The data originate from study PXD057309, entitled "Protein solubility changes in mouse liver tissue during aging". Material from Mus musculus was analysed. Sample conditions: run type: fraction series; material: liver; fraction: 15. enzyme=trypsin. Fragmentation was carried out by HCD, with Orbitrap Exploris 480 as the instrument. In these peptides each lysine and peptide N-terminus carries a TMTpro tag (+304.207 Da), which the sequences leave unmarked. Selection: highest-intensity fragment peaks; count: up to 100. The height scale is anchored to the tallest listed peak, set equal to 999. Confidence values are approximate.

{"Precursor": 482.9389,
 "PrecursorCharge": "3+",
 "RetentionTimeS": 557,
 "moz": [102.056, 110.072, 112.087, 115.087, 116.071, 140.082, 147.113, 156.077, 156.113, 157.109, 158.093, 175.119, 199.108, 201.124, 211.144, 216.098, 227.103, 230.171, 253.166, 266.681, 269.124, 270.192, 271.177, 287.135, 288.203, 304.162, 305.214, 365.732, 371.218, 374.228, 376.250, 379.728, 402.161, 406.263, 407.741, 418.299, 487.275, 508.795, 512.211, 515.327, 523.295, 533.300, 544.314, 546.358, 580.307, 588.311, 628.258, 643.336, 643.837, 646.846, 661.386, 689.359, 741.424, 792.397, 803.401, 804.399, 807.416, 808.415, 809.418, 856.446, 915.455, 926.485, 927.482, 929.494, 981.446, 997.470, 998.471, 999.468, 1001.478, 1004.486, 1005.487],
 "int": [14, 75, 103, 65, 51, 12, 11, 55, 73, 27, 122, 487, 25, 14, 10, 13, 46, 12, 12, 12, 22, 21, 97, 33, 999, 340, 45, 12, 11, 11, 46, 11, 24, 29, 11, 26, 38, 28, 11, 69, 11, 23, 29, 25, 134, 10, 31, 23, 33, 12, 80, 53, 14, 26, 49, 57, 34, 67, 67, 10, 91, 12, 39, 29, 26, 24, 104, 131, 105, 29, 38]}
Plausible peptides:
  ARPETNADLR | confident
PTMs: only the fixed ones | Theoretical neutral mass: 1445.7911 Da | Explained intensity: 57% | Bonds covered: 7 of 9 | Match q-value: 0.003 | Protein's organism: Mus musculus | Measured neutral mass: 1445.795 Da | Order not fixed by the main ion series: P3-E4, A7-D8
Assignments:
- 102.056: immonium E
- 112.087: immonium R-NH3
- 157.109: y1-H2O
- 158.093: y1-NH3
- 175.119: y1
- 199.108: internal-PE-CO
- 216.098: internal-TN
- 227.103: internal-PE
- 266.681: b2^2
- 269.124: internal-TNA-H2O
- 270.192: y2-H2O
- 271.177: y2-NH3
- 287.135: internal-TNA
- 288.203: y2
- 305.214: cleaved tag
- 371.218: b4-NH3^2
- 376.250: b1
- 379.728: b4^2
- 402.161: internal-TNAD
- 487.275: b6^2
- 515.327: b2-NH3
- 580.307: b8^2
- 588.311: y5
- 628.258: internal-PETNAD
- 689.359: y6
- 741.424: b4-NH3
- 915.455: y8